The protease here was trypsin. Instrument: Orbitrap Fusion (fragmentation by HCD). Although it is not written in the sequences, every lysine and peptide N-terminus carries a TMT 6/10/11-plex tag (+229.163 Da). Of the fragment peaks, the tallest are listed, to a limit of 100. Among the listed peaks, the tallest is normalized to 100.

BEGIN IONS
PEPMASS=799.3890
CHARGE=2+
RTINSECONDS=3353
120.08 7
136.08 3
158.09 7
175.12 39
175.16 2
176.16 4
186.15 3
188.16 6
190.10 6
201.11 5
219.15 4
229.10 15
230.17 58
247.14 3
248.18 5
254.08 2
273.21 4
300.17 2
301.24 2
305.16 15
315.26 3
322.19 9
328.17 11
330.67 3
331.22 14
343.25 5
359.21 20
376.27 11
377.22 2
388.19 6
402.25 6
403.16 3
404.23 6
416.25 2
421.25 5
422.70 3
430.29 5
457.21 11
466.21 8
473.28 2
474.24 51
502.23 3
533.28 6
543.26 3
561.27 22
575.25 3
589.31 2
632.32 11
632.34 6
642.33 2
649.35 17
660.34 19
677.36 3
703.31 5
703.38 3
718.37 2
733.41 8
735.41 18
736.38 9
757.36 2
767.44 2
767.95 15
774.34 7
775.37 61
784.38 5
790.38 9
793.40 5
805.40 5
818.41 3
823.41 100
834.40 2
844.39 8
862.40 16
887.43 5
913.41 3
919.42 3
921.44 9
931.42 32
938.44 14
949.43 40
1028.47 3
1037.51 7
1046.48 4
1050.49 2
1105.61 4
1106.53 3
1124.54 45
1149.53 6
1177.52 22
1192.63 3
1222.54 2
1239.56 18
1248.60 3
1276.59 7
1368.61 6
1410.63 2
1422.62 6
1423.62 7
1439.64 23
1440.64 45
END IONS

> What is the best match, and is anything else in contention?
EDSVDSSPMVFR
Confidence: 99%

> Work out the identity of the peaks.
120.08: imm(F) | 158.09: y1-NH3 | 175.12: y1 | 201.11: int(PM-CO) | 219.15: int(VF-CO) | 229.10: int(PM) | 230.17: cleaved tag | 247.14: int(VF) | 305.16: y2-NH3 | 322.19: y2 | 328.17: int(PMV) | 331.22: a1 | 359.21: b1 | 403.16: int(SSPM) | 404.23: y3-NH3 | 421.25: y3 | 474.24: b2 | 533.28: a3 | 543.26: b3-H2O | 561.27: b3 | 632.32: y5-NH3 | 632.34: a4 | 642.33: b4-H2O | 649.35: y5 | 660.34: b4 | 718.37: y6-H2O | 736.38: y6 | 757.36: b5-H2O | 775.37: b5 | 790.38: precursor-H2O²⁺ | 805.40: y7-H2O | 823.41: y7 | 834.40: a6 | 844.39: b6-H2O | 862.40: b6 | 921.44: a7 | 931.42: b7-H2O | 938.44: y8 | 949.43: b7 | 1028.47: b8-H2O | 1037.51: y9 | 1046.48: b8 | 1106.53: y10-H2O | 1124.54: y10 | 1149.53: a9 | 1177.52: b9 | 1222.54: y11-NH3 | 1239.56: y11 | 1248.60: a10 | 1276.59: b10